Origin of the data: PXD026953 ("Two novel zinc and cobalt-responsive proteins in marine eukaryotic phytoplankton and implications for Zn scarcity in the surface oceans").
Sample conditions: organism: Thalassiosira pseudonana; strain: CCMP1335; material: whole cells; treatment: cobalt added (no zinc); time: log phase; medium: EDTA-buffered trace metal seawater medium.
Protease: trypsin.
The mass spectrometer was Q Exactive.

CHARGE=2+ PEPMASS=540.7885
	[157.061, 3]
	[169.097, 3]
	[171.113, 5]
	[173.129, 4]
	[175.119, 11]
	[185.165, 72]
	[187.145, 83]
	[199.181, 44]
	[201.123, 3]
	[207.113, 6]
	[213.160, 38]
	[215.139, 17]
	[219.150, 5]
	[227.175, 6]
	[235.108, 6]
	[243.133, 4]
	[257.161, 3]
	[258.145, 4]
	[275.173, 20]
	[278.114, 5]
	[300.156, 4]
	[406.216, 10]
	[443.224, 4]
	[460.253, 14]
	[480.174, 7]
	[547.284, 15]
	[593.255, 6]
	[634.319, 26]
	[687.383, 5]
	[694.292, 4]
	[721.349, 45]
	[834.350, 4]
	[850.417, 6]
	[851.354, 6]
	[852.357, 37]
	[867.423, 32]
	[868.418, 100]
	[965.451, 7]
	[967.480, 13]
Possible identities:
* IVFSSSPSTR (confidence 50%)
* LVFSSSPSTR (confidence 50%)
Mass alone cannot separate the I and L versions.
Precursor neutral mass: 1079.562 Da
Labelled peaks (first sequence):
mz,ion
868.418,y8
185.165,a2
721.349,y7
213.160,b2
634.319,y6
547.284,y5
460.253,y4
967.480,y9
175.119,y1
235.108,FS internal
207.113,FS-28 internal
443.224,y4-17